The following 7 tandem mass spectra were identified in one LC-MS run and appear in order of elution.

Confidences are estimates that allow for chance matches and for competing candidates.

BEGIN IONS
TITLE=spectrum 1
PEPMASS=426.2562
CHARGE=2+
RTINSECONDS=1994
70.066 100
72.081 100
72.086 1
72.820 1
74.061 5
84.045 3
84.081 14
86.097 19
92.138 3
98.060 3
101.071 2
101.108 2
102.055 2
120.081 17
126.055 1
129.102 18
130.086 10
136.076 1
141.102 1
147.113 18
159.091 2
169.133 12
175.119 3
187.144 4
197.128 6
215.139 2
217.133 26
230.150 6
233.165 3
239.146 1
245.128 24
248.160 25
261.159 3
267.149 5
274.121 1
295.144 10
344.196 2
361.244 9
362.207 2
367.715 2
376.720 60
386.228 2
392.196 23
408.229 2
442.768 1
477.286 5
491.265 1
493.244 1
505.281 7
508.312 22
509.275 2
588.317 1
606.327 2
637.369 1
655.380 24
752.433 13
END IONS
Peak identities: 147.113: y1 | 248.160: y2 | 361.244: y3 | 508.312: y4 | 655.380: y5 | 752.433: y6 | 376.720: y6++ | 197.128: b2 | 344.196: b3 | 491.265: b4 | 129.102: y1-H2O | 130.086: y1-NH3 | 230.150: y2-H2O | 637.369: y5-H2O | 367.715: y6-H2O++ | 169.133: a2 | 187.144: IT-CO internal | 215.139: IT internal | 217.133: PF-CO internal | 233.165: FI-CO internal | 245.128: PF internal | 261.159: FI internal | 267.149: FF-CO internal | 295.144: FF internal | 362.207: FIT internal | 392.196: PFF internal | 408.229: FFI internal | 505.281: PFFI internal | 509.275: FFIT internal | 606.327: PFFIT internal | 70.066: imm P | 72.081: imm V | 74.061: imm T | 84.081: imm K-NH3 | 86.097: imm L/I | 101.108: imm K | 120.081: imm F
Putative peptide: VPFFITK
Estimated confidence: secure
Also possible: none found

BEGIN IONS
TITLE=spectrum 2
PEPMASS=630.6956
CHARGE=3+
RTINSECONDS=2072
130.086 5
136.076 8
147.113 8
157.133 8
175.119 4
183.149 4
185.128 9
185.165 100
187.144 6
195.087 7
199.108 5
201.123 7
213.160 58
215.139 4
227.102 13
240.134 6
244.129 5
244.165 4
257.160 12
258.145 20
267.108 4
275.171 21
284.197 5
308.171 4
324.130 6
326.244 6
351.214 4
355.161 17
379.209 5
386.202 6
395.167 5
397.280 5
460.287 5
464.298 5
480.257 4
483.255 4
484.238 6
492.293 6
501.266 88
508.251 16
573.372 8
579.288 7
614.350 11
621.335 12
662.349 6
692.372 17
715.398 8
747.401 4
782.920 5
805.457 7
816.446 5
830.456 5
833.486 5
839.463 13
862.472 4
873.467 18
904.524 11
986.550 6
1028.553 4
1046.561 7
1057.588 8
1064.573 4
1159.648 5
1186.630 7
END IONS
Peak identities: 147.113: y1 | 275.171: y2 | 501.266: y4 | 614.350: y5 | 715.398: y6 | 816.446: y7 | 873.467: y8 | 986.550: y9 | 1057.588: y10 | 1186.630: y11 | 662.349: y12++ | 747.401: y14++ | 782.920: y15++ | 839.463: y16++ | 213.160: b2 | 326.244: b3 | 397.280: b4 | 833.486: b8 | 904.524: b9 | 130.086: y1-NH3 | 257.160: y2-H2O | 258.145: y2-NH3 | 386.202: y3-H2O | 483.255: y4-H2O | 484.238: y4-NH3 | 830.456: y16-H2O++ | 185.165: a2 | 157.133: IA-CO internal | 185.128: IA internal | 187.144: TL-CO internal | 195.087: GH internal | 199.108: PE-CO internal | 215.139: TL internal | 227.102: PE internal | 267.108: HE internal | 284.197: VIA internal | 308.171: LGH internal | 324.130: GHE internal | 355.161: PEQ internal | 379.209: ALGH internal | 395.167: GHEA internal
Putative peptide: IVIALGHEALGTTLPEQK
Estimated confidence: secure
Also possible: none found

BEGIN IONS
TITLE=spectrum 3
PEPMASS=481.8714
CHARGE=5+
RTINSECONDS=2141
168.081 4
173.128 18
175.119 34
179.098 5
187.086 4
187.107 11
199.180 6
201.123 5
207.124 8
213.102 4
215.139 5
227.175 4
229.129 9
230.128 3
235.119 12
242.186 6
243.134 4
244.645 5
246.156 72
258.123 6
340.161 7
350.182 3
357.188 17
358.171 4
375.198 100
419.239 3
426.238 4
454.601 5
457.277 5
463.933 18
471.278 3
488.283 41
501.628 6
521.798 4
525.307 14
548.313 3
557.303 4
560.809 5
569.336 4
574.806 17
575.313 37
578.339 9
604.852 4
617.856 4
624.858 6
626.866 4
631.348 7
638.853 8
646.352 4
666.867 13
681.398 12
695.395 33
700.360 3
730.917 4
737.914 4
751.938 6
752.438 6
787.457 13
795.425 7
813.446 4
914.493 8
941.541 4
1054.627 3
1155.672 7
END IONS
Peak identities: 175.119: y1 | 246.156: y2 | 375.198: y3 | 488.283: y4 | 244.645: y4++ | 575.313: y5 | 646.352: y6 | 242.186: b2 | 941.541: b8 | 471.278: b8++ | 1054.627: b9 | 1155.672: b10 | 578.339: b10++ | 626.866: b11++ | 695.395: b12++ | 463.933: b12+++ | 751.938: b13++ | 501.628: b13+++ | 787.457: b14++ | 525.307: b14+++ | 229.129: y2-NH3 | 357.188: y3-H2O | 358.171: y3-NH3 | 179.098: y3-H2O++ | 557.303: y5-H2O | 426.238: b4-H2O | 569.336: b10-H2O++ | 617.856: b11-H2O++ | 173.128: SL-CO internal | 199.180: LI-CO internal | 201.123: SL internal | 207.124: PH-CO internal | 215.139: IT internal | 227.175: LI internal | 230.128: AW-CO internal | 235.119: PH internal | 243.134: LE internal | 258.123: AW internal | 419.239: PHIA internal | 752.438: b13++ M+1
Putative peptide: IKDSDRLIITPHIAWASLEAR
Estimated confidence: secure
Also possible: none found

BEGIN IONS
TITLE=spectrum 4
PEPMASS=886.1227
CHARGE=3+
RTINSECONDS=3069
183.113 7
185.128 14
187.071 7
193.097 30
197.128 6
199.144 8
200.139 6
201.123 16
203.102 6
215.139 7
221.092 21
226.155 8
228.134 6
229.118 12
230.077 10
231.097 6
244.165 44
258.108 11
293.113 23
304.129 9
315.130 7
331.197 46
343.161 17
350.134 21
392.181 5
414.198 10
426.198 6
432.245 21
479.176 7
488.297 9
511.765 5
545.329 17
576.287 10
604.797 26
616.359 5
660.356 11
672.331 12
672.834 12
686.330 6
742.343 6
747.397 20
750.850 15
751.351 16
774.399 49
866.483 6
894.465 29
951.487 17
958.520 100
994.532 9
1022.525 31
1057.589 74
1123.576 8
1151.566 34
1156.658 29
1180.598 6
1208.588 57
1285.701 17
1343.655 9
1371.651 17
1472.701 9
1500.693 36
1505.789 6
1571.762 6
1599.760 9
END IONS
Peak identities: 244.165: y2 | 331.197: y3 | 432.245: y4 | 545.329: y5 | 660.356: y6 | 774.399: y7 | 958.520: y9 | 1057.589: y10 | 1156.658: y11 | 1285.701: y12 | 1505.789: y14 | 185.128: b2 | 488.297: b4 | 616.359: b5 | 747.397: b6 | 894.465: b7 | 951.487: b8 | 1022.525: b9 | 511.765: b9++ | 1151.566: b10 | 576.287: b10++ | 1208.588: b11 | 604.797: b11++ | 1371.651: b12 | 686.330: b12++ | 1500.693: b13 | 750.850: b13++ | 1599.760: b14 | 226.155: y2-H2O | 742.343: b13-NH3++ | 994.532: a9 | 1123.576: a10 | 1180.598: a11 | 1343.655: a12 | 1472.701: a13 | 1571.762: a14 | 187.071: EG internal | 193.097: GY-CO internal | 197.128: LT-H2O internal | 199.144: VV internal | 200.139: IN-CO internal | 201.123: EV-CO internal | 215.139: LT internal | 221.092: GY internal | 228.134: IN internal | 229.118: EV internal | 230.077: ND internal | 258.108: GAE internal | 293.113: YE internal | 315.130: GAEG internal | 343.161: IND internal | 350.134: EGY internal | 392.181: YEV internal | 414.198: AIND internal | 479.176: EGYE internal | 751.351: b13++ M+1
Putative peptide: LAFRQMFGAEGYEVVAINDLTSPK
Estimated confidence: secure
Also possible: none found

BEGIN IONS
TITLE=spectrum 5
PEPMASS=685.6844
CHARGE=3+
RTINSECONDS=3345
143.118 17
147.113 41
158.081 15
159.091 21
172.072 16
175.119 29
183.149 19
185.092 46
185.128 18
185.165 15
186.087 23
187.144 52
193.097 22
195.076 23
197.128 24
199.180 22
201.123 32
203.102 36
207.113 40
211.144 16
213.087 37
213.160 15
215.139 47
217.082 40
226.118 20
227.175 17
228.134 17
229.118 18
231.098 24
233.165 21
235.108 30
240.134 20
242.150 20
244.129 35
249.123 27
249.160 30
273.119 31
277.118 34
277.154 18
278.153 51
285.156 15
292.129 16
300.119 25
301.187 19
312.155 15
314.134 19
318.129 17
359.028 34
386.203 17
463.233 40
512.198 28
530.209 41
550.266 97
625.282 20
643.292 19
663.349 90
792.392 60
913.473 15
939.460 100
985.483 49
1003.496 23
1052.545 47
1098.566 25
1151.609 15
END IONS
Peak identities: 147.113: y1 | 278.153: y2 | 463.233: y4 | 550.266: y5 | 663.349: y6 | 792.392: y7 | 939.460: y8 | 1052.545: y9 | 1151.609: y10 | 231.098: b2 | 1003.496: b9 | 213.087: b2-H2O | 314.134: b3-H2O | 530.209: b5-H2O | 643.292: b6-H2O | 985.483: b9-H2O | 1098.566: b10-H2O | 203.102: a2 | 185.165: VL-CO internal | 186.087: GQ internal | 187.144: TL-CO internal | 197.128: TL-H2O internal | 201.123: LS internal | 213.160: VL internal | 215.139: TL internal | 217.082: TD internal | 229.118: LD internal | 244.129: DK internal | 249.123: FE-CO internal | 273.119: SGQ internal | 277.118: FE internal | 300.119: TTD-H2O internal | 318.129: TTD internal | 386.203: LSGQ internal
Putative peptide: ETTDTLDKVLFELSGQMK
Estimated confidence: secure
Also possible: none found

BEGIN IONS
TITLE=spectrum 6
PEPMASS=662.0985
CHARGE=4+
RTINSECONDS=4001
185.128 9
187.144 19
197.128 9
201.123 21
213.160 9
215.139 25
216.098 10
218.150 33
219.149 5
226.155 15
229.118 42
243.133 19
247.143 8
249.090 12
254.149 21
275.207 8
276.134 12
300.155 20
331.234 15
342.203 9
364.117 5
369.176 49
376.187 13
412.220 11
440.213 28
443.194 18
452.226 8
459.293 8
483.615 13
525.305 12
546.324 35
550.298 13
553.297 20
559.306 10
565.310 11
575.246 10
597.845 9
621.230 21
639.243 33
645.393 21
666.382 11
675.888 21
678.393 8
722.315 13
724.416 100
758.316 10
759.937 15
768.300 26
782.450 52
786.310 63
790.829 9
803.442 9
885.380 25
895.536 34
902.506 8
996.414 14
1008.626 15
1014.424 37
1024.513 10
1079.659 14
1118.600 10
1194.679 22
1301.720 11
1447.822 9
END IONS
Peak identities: 218.150: y2 | 331.234: y3 | 459.293: y4 | 546.324: y5 | 645.393: y6 | 782.450: y7 | 895.536: y8 | 1008.626: y9 | 1079.659: y10 | 1194.679: y11 | 597.845: y11++ | 675.888: y13++ | 1447.822: y14 | 724.416: y14++ | 759.937: y15++ | 249.090: b2 | 364.117: b3 | 639.243: b6 | 786.310: b7 | 885.380: b8 | 1014.424: b9 | 201.123: y2-NH3 | 575.246: b6-CH4SO | 621.230: b6-H2O | 722.315: b7-CH4SO | 768.300: b7-H2O | 996.414: b9-H2O | 758.316: a7 | 185.128: LA internal | 215.139: EL-CO internal | 216.098: SQ internal | 219.149: FV-CO internal | 229.118: VE internal | 243.133: EL internal | 247.143: FV internal | 254.149: PGV internal | 276.134: FGA internal | 300.155: DAL internal | 342.203: VEL internal | 369.176: PGVD internal | 376.187: FVE internal | 440.213: PGVDA internal | 452.226: HVSQ internal | 553.297: PGVDAL internal
Putative peptide: M[Oxidation]TDFGAFVELAPGVDALLHVSQIAK
Estimated confidence: secure
Also possible: none found

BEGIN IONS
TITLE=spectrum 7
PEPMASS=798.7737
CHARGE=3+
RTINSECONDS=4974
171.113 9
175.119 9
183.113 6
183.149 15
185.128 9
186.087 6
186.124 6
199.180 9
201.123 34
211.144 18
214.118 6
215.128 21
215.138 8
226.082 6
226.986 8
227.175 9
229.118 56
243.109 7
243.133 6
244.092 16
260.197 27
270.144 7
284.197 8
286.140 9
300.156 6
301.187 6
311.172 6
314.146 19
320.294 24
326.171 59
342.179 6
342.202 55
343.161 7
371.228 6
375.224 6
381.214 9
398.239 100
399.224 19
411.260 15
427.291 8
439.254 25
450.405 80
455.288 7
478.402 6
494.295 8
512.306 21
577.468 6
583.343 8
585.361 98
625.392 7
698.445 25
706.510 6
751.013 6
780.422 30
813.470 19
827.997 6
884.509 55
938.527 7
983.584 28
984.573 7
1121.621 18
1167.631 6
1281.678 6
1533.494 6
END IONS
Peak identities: 260.197: y2 | 375.224: y3 | 585.361: y5 | 698.445: y6 | 813.470: y7 | 884.509: y8 | 983.584: y9 | 229.118: b2 | 342.202: b3 | 455.288: b4 | 512.306: b5 | 625.392: b6 | 938.527: b9 | 494.295: b5-H2O | 201.123: a2 | 427.291: a4 | 171.113: IG internal | 183.149: IP-CO internal | 185.128: LA internal | 186.087: AN internal | 199.180: LI-CO internal | 211.144: IP internal | 226.082: EN-H2O internal | 227.175: LI internal | 243.109: NQ internal | 244.092: EN internal | 284.197: LIG internal | 286.140: VAD internal | 300.156: ADI internal | 314.146: ANQ internal | 326.171: DIP internal | 342.179: NQV internal | 343.161: VEN internal | 399.224: DLIG internal | 439.254: DIPL internal
Putative peptide: IDLIGLANQVENMVADIPLDIK
Estimated confidence: secure
Also possible: none found

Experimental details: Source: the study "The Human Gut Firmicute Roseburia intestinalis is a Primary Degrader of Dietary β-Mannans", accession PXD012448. Sample: Roseburia intestinalis L1-82. The study asks how the gut Firmicute Roseburia intestinalis degrades dietary β-mannans. Cultures grown on YCFA with glucose or acetylated galactoglucomannan (AcGGM) as sole carbon source were compared by label-free proteomics of gel-fractionated proteins. Digestion protease: trypsin. Tandem mass spectra were obtained on Q Exactive by means of HCD fragmentation.